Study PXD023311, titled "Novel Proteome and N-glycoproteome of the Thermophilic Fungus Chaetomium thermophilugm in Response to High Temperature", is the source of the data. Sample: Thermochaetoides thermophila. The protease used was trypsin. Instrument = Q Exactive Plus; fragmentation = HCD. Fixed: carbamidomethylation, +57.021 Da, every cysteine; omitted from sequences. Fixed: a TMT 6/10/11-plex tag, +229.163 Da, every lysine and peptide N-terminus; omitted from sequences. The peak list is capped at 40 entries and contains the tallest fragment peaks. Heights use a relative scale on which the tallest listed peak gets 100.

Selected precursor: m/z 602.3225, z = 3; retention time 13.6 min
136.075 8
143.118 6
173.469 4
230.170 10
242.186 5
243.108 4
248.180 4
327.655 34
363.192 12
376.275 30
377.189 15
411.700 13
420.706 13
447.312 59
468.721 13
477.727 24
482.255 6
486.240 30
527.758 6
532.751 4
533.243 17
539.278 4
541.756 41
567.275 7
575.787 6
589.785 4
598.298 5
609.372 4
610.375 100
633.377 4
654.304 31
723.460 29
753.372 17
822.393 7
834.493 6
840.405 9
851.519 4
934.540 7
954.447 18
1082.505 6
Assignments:
mz,ion
376.275,y1 +K
447.312,y2 +A
610.375,y3 +Y
723.460,y4 +L
851.519,y5 +Q
482.255,b2 +DH
539.278,b3 +G
654.304,b4 +D
327.655,b4++
753.372,b5 +V
377.189,b5++
840.405,b6 +S
420.706,b6++
954.447,b7 +N
477.727,b7++
1082.505,b8 +Q
541.756,b8++
598.298,b9++ +L
834.493,y5-NH3
822.393,b6-H2O
411.700,b6-H2O++
468.721,b7-H2O++
532.751,b8-H2O++
533.243,b8-NH3++
589.785,b9-NH3++
243.108,internal NQ
136.075,imm. Y
230.170,whole tag
Candidates, best first:
1. DHGDVSNQLYAK, 0.99
Mods: only the fixed ones
Formula: C73[13C]8H127N19[15N]2O25
Calculated mass: 1803.9521 Da
Precursor mass error: -3.6 ppm
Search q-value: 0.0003
Taxon: Chaetomium thermophilum
Measured neutral mass: 1803.946 Da
Residues the ladder does not order: D1-H2